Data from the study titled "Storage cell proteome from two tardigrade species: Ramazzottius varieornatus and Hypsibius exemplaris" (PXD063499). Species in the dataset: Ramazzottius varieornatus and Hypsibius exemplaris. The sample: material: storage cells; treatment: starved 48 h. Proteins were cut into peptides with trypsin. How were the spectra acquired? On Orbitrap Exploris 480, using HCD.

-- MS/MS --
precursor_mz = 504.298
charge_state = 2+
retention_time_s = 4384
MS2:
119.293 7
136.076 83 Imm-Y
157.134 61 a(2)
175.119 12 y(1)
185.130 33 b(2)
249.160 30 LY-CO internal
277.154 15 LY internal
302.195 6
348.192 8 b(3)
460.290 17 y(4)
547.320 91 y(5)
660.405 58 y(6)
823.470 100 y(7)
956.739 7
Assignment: ALYLSTALR, probability 99%
Modifications: none
Theoretical neutral mass: 1006.5811 Da
Cleavages seen: 5 of 8
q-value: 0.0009
Source protein: aldehyde dehydrogenase (NAD(+)) (BV898_08672, A0A1W0WQ01)
Protein positions: 460-468
Taxon: Hypsibius exemplaris